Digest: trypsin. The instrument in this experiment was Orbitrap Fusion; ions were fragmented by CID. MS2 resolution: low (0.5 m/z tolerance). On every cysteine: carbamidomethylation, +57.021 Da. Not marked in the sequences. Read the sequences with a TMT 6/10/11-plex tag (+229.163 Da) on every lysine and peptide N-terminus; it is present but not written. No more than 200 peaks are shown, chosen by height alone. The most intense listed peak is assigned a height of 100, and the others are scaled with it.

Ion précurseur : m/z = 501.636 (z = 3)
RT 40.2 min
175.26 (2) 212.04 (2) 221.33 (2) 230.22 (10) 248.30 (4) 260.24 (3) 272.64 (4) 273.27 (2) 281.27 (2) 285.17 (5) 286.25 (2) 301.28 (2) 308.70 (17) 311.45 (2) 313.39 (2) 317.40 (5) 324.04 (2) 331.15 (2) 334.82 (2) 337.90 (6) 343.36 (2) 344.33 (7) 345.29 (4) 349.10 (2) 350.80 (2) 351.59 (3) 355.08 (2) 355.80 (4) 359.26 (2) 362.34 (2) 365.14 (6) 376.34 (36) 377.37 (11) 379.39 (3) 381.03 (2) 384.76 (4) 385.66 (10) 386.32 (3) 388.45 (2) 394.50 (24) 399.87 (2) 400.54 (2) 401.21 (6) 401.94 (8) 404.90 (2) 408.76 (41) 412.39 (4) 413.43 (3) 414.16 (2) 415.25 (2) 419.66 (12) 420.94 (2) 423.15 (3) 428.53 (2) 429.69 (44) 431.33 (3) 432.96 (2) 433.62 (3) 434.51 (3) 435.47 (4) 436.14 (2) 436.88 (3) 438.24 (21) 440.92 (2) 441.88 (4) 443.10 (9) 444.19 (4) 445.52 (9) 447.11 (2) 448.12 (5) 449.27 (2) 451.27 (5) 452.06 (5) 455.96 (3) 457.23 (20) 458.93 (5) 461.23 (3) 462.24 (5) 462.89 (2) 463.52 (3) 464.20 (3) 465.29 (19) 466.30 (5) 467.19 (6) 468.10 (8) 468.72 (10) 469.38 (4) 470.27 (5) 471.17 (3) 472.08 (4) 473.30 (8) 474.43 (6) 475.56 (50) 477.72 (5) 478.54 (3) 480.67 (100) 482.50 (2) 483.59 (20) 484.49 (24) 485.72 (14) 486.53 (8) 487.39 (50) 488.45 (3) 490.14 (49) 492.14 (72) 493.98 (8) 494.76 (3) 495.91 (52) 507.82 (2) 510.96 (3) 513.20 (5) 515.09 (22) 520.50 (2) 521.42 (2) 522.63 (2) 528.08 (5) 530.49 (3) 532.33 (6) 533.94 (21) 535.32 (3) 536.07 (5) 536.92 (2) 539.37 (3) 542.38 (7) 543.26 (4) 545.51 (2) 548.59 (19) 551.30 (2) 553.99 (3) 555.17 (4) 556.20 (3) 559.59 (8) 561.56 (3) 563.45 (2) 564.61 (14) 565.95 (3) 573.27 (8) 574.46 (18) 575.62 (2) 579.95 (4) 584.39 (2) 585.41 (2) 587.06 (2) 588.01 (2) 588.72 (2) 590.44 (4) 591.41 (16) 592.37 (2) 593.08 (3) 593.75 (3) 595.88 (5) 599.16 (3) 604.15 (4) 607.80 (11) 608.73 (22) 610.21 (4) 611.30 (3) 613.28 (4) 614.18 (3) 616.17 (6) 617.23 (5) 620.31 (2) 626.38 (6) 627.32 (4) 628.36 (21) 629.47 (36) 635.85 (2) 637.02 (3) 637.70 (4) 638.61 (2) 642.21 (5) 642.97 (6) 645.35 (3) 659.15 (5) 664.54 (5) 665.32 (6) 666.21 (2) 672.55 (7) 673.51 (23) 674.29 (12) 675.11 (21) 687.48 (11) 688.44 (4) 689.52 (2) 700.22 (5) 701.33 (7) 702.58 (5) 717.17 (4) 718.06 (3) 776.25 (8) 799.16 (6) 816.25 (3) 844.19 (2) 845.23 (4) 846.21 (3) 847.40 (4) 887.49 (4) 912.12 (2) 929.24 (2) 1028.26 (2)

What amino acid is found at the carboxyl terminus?
Lysine (K)

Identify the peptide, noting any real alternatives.
DRDAEIVVK
How sure: very high

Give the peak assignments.
b3(2+) (308.70), y1 (376.34), y1+i (377.37), b5(2+) or y5(2+) (408.76), b6(2+) (465.29), y2 (475.56), parent-H2O(3+) (495.91), b7(2+) (515.09), b8(2+) (564.61), y3 (574.46), y3+i (575.62), y4 or b4 (687.48)

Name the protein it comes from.
Receptor tyrosine-protein kinase erbB-3 (ERBB3, P21860), residues 169 to 177.